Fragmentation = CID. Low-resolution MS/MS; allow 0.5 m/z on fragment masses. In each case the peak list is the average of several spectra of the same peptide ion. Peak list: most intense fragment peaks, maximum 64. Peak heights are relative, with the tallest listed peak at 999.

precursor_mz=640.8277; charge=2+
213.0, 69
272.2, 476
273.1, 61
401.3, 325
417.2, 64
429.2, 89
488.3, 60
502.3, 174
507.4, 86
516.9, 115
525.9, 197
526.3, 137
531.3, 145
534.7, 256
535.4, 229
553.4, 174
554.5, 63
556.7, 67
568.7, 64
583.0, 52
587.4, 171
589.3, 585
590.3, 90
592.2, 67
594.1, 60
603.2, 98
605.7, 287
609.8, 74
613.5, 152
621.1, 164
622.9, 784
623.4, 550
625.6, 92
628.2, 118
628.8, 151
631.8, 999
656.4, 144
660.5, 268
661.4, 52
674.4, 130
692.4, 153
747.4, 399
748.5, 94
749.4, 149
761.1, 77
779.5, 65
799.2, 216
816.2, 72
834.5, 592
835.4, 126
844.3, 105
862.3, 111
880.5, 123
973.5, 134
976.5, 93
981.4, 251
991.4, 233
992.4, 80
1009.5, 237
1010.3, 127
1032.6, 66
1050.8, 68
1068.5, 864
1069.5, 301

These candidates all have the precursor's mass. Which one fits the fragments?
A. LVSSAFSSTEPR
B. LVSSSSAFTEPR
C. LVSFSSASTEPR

Answer: C, LVSFSSASTEPR.

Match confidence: very strong
Fragment annotation:
401.3 y3 +EPR
502.3 y4 +T
589.3 y5 +S
660.5 y6 +A
747.4 y7 +S
834.5 y8 +S
981.4 y9 +F
1068.5 y10 +S
534.7 y10^2
692.4 b7
779.5 b8 +S
880.5 b9 +T
1009.5 b10 +E
429.2 b4-18
674.4 b7-18
272.2 y2 or a3
631.8 p-18^2
590.3 y5 13C
661.4 y6 13C
748.5 y7 13C
835.4 y8 13C
1069.5 y10 13C